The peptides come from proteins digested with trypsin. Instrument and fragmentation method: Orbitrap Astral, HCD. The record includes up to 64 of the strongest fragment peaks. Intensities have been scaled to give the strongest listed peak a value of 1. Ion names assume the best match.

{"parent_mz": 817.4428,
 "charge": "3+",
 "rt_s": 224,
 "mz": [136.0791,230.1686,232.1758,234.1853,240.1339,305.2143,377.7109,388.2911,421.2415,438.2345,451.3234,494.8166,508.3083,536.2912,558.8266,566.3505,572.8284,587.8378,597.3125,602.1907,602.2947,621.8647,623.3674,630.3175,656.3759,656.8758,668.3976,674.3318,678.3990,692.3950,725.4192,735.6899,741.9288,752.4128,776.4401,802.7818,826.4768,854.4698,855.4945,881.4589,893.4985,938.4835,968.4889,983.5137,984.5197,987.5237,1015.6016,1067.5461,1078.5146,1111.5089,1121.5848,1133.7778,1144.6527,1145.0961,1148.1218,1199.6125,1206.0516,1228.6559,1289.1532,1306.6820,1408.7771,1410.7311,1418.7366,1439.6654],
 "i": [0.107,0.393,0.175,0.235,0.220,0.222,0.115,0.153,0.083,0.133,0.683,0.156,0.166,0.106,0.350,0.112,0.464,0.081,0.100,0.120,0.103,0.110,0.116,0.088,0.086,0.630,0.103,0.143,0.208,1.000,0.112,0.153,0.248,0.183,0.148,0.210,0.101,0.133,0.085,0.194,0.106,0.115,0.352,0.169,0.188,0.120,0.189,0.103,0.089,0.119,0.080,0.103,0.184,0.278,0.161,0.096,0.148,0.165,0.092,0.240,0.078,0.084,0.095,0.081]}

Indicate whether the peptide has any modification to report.
Yes; a TMTpro tag on the N-terminus, a TMTpro tag on K2, deamidation on Q11 and a TMTpro tag on K14.

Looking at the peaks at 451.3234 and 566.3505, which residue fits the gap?
The difference is 115.0271, which corresponds to aspartate (D), residue mass 115.0269.

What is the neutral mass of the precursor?
2449.307 Da. Working: subtract the proton mass 1.00728 from the m/z, then multiply by 3.

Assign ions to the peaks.
| m/z | ion |
|---|---|
| 692.3950 | b7²⁺ |
| 451.3234 | y1 |
| 656.8758 | b6²⁺ |
| 572.8284 | b4²⁺ |
| 968.4889 | y6 |
| 741.9288 | b8²⁺ |
| 1306.6820 | y10 |
| 305.2143 | intact tag |
| 240.1339 | PAA internal |
| 881.4589 | y5 |
| 1015.6016 | b3 |
| 1144.6527 | b4 |
| 752.4128 | y4 |
| 508.3083 | b3²⁺ |
| 776.4401 | b9-H2O²⁺ |
| 623.3674 | y3 |
| 725.4192 | K[TMTpro]YE internal |
| 566.3505 | y2 |
| 1067.5461 | y7 |

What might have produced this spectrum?
[TMTpro]-DK[TMTpro]YEPAAVSEQ[Deamidated]GDK[TMTpro]
ID confidence: near certain

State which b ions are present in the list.
b3, b4, b6, b7 and b8.

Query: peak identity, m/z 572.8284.
It is b4²⁺ at m/z 572.8284: the first 4 residues (DKYE), charge 2+.

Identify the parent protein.
Sodium/potassium-transporting ATPase subunit alpha-1 (ATP1A1, P05023), residues 8 to 21.